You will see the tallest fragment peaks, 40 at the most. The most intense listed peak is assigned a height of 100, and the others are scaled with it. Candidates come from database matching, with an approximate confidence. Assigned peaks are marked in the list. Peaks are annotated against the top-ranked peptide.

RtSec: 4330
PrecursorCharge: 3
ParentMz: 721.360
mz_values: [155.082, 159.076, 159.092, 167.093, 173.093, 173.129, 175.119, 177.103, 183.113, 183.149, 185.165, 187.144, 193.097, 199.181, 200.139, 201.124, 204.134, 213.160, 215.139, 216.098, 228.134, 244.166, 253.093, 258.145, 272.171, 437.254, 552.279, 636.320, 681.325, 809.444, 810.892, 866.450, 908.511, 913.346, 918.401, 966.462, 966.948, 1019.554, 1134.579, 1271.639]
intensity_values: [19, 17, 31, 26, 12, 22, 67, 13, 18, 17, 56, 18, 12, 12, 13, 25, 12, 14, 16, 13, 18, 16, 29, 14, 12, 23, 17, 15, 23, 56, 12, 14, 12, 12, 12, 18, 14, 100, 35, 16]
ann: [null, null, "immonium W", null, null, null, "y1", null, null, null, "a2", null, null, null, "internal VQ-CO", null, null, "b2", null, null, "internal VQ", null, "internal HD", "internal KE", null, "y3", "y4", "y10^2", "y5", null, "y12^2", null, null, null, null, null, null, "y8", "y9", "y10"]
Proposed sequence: LVQAEYWHDPIKEDVYR selected as M+1, probability 0.80 / LVQ(deam)AEYWHDPIKEDVYR, probability 0.10
Deamidation and a 13C precursor both add about 1 Da.
Protein: Palmitoyl-protein thioesterase 1 (PPT1, P50897)
Taxon: Homo sapiens

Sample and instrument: Sample species: Homo sapiens. Cryosections lysed in urea/ammonium bicarbonate, reduced, alkylated, trypsin digested; SCX microspin fractionation with KCl step elution (0–500 mM), C18 desalting; nano-LC C18 50 cm 3 h gradient, Q Exactive top10 DDA HCD. Experimental condition: material: lymph node metastasis tissue; clinical group: metastatic melanoma; extract: tryptic peptides, SCX fractionated; method: nano-LC C18, Q Exactive top10 DDA; fraction: SCX fraction 500 mM KCl. Cleaved with trypsin. Fragmentation technique: HCD.